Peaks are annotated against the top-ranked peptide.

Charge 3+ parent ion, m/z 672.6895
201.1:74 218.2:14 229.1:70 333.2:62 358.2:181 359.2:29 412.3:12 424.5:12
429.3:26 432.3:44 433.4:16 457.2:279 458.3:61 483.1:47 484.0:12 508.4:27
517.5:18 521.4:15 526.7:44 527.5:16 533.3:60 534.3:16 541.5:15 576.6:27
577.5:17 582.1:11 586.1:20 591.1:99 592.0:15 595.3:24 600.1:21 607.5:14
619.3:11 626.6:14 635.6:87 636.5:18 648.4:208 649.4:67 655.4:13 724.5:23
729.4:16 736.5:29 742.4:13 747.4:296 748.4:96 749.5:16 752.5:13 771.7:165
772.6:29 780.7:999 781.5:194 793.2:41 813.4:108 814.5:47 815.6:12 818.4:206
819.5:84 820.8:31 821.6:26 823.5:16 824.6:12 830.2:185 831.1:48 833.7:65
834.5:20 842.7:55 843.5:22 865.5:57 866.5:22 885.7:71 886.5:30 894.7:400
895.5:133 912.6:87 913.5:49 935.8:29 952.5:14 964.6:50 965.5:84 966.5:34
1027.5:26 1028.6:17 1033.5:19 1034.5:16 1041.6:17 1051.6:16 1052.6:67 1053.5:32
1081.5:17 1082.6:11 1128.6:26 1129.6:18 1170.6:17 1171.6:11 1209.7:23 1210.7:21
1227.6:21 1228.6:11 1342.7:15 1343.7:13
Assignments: y3 333.2, y4 432.3, y5 533.3, y6 648.4, y7 747.4, y8 818.4, y9 965.5, y10 1052.6, y15++ 780.7, y16++ 830.2, y17++ 894.7, b2 229.1, b3 358.2, b4 457.2, b8 865.5, b9 964.6, b11++ 600.1, b12++ 635.6, b16++ 842.7, y15-H2O++ 771.7, b11-H2O++ 591.1, a4 429.3, b3 M+1 359.2, y4 M+1 433.4, b4 M+1 458.3, y5 M+1 534.3, y6 M+1 649.4, y7 M+1 748.4, y8 M+1 819.5, b8 M+1 866.5, y9 M+1 966.5, y10 M+1 1053.5
Leading candidate: DIEVPPTLVSFAVDTVDAK 0.99
Mods: none
Error: +0.2 ppm
Matched intensity: 68%
Precursor neutral mass: 2015.047 Da

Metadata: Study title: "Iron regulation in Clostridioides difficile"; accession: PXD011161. Species of origin: Clostridioides difficile 050-P50-2011. Sample conditions: material: cells (cytoplasmic proteome); genotype: wild type; treatment: low iron; dose: 0.2 µM iron; time: exponential growth phase; medium: Clostridium difficile minimal medium (CDMM). The proteins had been digested by trypsin. Run on LTQ Orbitrap Elite, fragmented with CID. Expect fragment mass errors of up to 0.5 m/z.